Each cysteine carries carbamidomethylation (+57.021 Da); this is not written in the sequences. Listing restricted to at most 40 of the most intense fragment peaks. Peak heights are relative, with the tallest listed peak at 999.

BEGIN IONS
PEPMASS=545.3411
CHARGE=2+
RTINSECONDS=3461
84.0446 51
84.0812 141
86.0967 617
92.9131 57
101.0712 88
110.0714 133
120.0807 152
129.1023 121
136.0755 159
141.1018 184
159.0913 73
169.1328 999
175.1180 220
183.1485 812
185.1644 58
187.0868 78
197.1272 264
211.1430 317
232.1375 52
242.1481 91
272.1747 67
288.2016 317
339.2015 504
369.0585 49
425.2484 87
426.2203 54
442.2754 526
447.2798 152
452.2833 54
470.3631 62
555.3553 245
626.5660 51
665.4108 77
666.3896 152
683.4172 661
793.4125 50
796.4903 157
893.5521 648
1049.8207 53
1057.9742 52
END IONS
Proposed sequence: PVPIQIPIGR
Confidence: 99%
Elemental formula: C51H88N14O12 | Mass error: -2.7 ppm | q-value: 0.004 | Source protein: Elongation factor G (fusA, A0A0K2G9I2) | Protein positions: 159-168 | Species: Nitrospira moscoviensis | Observed mass: 1088.668 Da | Order taken from the database: P1-V2, P3-I4, P7-I8
Marked peaks:
84.04: imm. Q-NH3
86.10: imm. L/I
101.07: imm. Q
169.13: a2
175.12: y1
183.15: internal PI-CO
197.13: b2
211.14: internal PI
232.14: y2
242.15: internal IQ
339.20: internal PIQ
425.25: y4-NH3
442.28: y4
447.28: y8++
452.28: internal PIQI
555.36: y5
666.39: y6-NH3
683.42: y6
893.55: y8

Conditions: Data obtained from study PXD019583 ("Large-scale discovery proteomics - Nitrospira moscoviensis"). Sample: Nitrospira moscoviensis. Conditions of this sample: run type: fraction series; strain: M-1; genome: NZ_CP011801.1; material: cells; medium: NOB mineral salts medium with nitrite; setting: membrane bioreactor, steady state; extract: soluble protein fraction, high pH reversed-phase fractionated; fraction: high pH fraction 8. The digesting enzyme was trypsin. Which instrument? Q Exactive.